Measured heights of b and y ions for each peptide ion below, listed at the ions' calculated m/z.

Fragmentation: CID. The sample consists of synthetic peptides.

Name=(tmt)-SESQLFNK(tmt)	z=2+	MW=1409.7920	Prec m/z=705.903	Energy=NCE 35
m/z, I(rel), Annotation
317.202, 259, b(1)
375.739, 34, y(4)++
376.276, 689, y(1)
446.245, 621, b(2)
483.285, 17, y(6)++
490.319, 724, y(2)
533.277, 276, b(3)
547.806, 34, y(7)++
637.387, 1000, y(3)
661.335, 828, b(4)
750.471, 569, y(4)
774.419, 793, b(5)
878.530, 259, y(5)
921.488, 655, b(6)
965.562, 948, y(6)
1035.531, 517, b(7)
1094.604, 276, y(7)

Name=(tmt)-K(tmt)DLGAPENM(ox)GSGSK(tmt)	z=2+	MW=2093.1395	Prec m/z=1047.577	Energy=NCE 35
m/z, I(rel), Annotation
376.276, 80, y(1)
463.308, 50, y(2)
520.329, 80, y(3)
527.755, 10, y(8)++
576.282, 20, y(9)++
585.350, 10, b(7)++
587.428, 150, b(1)
607.361, 30, y(4)
664.383, 110, y(5)
696.853, 10, y(12)++
702.455, 1000, b(2)
744.400, 50, b(10)++
787.916, 110, b(11)++
811.418, 120, y(6)
815.539, 120, b(3)
816.427, 30, b(12)++
859.943, 20, b(13)++
872.561, 130, b(4)
925.461, 170, y(7)
943.598, 580, b(5)
1040.651, 20, b(6)
1151.556, 370, y(9)
1169.693, 210, b(7)
1222.594, 50, y(10)
1279.615, 100, y(11)
1283.736, 50, b(8)
1392.699, 570, y(12)
1430.771, 60, b(9)
1487.793, 30, b(10)
1507.726, 170, y(13)
1574.825, 10, b(11)
1718.878, 40, b(13)

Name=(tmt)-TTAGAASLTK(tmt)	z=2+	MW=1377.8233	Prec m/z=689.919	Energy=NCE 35
m/z, I(rel), Annotation
331.218, 375, b(1)
376.276, 646, y(1)
432.266, 438, b(2)
474.290, 42, y(8)++
477.323, 708, y(2)
503.303, 521, b(3)
524.814, 62, y(9)++
560.324, 521, b(4)
590.407, 438, y(3)
631.361, 854, b(5)
677.440, 688, y(4)
702.398, 625, b(6)
748.477, 729, y(5)
789.430, 458, b(7)
819.514, 375, y(6)
876.535, 1000, y(7)
902.514, 271, b(8)
947.572, 625, y(8)
1003.562, 312, b(9)
1048.620, 792, y(9)

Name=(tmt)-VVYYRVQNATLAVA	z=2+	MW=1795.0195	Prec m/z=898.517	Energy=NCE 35
m/z, I(rel), Annotation
329.239, 20, b(1)
428.307, 20, b(2)
591.370, 20, b(3)
626.356, 20, b(8)++
661.875, 40, b(9)++
684.867, 20, y(12)++
712.398, 150, b(10)++
754.434, 40, b(4)
768.940, 310, b(11)++
804.459, 1000, b(12)++
853.993, 600, b(13)++
886.499, 10, y(9)
1042.600, 10, y(10)
1137.662, 20, b(7)
1205.664, 10, y(11)
1251.705, 10, b(8)
1322.742, 20, b(9)
1368.727, 20, y(12)
1423.790, 10, b(10)
1467.795, 40, y(13)
1536.874, 10, b(11)
1607.911, 10, b(12)

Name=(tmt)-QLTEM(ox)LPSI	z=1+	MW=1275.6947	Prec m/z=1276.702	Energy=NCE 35
m/z, I(rel), Annotation
471.313, 40, b(2)
572.361, 60, b(3)
701.403, 230, b(4)
848.439, 400, b(5)
919.480, 10, y(8)
961.523, 1000, b(6)
1058.575, 30, b(7)
1145.607, 100, b(8)

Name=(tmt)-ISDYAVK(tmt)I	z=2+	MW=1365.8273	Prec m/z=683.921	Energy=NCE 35
m/z, I(rel), Annotation
343.254, 180, b(1)
411.768, 20, y(5)++
430.286, 70, b(2)
469.281, 20, y(6)++
489.360, 210, y(2)
545.313, 1000, b(3)
588.428, 210, y(3)
618.374, 800, b(7)++
659.465, 230, y(4)
708.377, 80, b(4)
779.414, 140, b(5)
822.529, 850, y(5)
878.482, 130, b(6)
937.556, 70, y(6)
1024.588, 360, y(7)

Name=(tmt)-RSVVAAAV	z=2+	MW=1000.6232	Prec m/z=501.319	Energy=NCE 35
m/z, I(rel), Annotation
189.123, 40, y(2)
336.224, 50, b(4)++
371.742, 170, b(5)++
386.271, 40, b(1)
407.261, 580, b(6)++
430.266, 90, y(5)
442.779, 1000, b(7)++
473.303, 90, b(2)
529.334, 10, y(6)
572.372, 20, b(3)
616.366, 60, y(7)
671.440, 50, b(4)
742.477, 90, b(5)
813.514, 150, b(6)
884.552, 60, b(7)

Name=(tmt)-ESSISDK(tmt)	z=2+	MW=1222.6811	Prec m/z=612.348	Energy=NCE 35
m/z, I(rel), Annotation
359.213, 240, b(1)
376.276, 900, y(1)
446.245, 110, b(2)
491.303, 80, y(2)
533.277, 200, b(3)
578.335, 270, y(3)
646.361, 140, b(4)
691.419, 100, y(4)
733.393, 80, b(5)
778.451, 140, y(5)
848.420, 1000, b(6)
865.483, 330, y(6)

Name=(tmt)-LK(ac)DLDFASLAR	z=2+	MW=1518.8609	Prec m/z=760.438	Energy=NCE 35
m/z, I(rel), Annotation
343.254, 560, b(1)
359.240, 10, y(3)
446.272, 10, y(4)
513.360, 40, b(2)
517.309, 70, y(5)
628.387, 1000, b(3)
664.378, 330, y(6)
673.382, 40, b(10)++
741.471, 50, b(4)
779.405, 10, y(7)
856.498, 330, b(5)
892.489, 150, y(8)
1003.566, 20, b(6)
1007.516, 60, y(9)
1074.603, 20, b(7)
1161.635, 40, b(8)
1177.621, 60, y(10)
1274.719, 20, b(9)
1345.756, 30, b(10)

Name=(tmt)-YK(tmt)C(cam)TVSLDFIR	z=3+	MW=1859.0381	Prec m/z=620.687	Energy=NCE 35
m/z, I(rel), Annotation
375.711, 40, y(6)++
393.234, 20, b(1)
435.271, 270, y(3)
455.765, 30, b(3)++
506.289, 80, b(4)++
550.298, 10, y(4)
555.784, 110, y(9)++
599.339, 90, b(6)++
655.881, 20, b(7)++
663.382, 10, y(5)
713.394, 1000, b(8)++
734.413, 60, y(10)++
750.491, 60, b(2)
786.928, 200, b(9)++
843.470, 80, b(10)++
849.483, 30, y(7)
950.531, 10, y(8)
1110.638, 10, b(5)

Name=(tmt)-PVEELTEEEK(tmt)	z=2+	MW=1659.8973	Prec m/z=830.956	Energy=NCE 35
m/z, I(rel), Annotation
327.223, 10, b(1)
376.276, 790, y(1)
426.291, 320, b(2)
432.729, 20, y(5)++
489.271, 60, y(6)++
505.318, 430, y(2)
553.793, 60, y(7)++
555.334, 760, b(3)
618.314, 20, y(8)++
634.361, 690, y(3)
684.377, 1000, b(4)
763.404, 440, y(4)
797.461, 800, b(5)
864.451, 820, y(5)
898.508, 380, b(6)
977.535, 790, y(6)
1027.551, 470, b(7)
1106.578, 740, y(7)
1156.594, 560, b(8)
1235.620, 560, y(8)
1285.636, 570, b(9)
1334.689, 190, y(9)